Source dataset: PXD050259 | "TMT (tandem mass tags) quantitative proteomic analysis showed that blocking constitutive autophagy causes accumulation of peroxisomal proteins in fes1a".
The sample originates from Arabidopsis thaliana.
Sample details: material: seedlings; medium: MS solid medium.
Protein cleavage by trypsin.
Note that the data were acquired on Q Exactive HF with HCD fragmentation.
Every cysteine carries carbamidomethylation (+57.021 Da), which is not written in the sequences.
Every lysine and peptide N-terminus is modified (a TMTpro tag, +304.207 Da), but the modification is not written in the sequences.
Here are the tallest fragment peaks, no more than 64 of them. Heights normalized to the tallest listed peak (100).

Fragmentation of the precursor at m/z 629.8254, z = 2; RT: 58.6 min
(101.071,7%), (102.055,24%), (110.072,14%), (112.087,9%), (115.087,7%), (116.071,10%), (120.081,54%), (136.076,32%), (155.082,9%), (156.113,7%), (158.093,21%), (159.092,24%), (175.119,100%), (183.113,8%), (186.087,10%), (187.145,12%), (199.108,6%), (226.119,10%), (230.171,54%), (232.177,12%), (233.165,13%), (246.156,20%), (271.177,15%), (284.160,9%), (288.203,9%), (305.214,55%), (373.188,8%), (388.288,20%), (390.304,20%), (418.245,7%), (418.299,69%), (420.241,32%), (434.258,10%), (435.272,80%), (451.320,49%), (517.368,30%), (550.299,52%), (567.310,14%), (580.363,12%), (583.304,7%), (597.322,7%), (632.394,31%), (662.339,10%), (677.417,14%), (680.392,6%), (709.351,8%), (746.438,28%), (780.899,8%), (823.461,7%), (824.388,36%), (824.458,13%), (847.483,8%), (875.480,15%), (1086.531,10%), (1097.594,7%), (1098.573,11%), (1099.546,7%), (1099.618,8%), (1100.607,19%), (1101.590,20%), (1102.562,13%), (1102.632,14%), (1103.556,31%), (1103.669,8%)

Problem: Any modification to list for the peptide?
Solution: Modifications to report: none.

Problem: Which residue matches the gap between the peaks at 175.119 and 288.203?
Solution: Delta = 113.084; match: leucine or isoleucine (L/I) (residue mass 113.084).

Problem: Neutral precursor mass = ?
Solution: By the relation M = (m/z − 1.00728) × 2, M is 1257.636 Da.

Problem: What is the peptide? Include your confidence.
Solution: MSADDFIR
Confidence in the match: firm, 99%

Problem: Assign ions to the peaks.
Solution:
175.119 y1
435.272 y3
305.214 intact tag
120.081 Imm-F
550.299 y4
158.093 y1-NH3
271.177 y2-NH3
112.087 Imm-R-NH3
288.203 y2
709.351 b4
418.245 y3-NH3

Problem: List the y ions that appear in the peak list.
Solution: y1, y2, y3 and y4.

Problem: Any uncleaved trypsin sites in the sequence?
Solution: No.

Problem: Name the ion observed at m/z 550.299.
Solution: The ion y4 gives the peak at m/z 550.299; it corresponds to the last 4 residues (DFIR), charge 1+.

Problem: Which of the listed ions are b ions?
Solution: b4.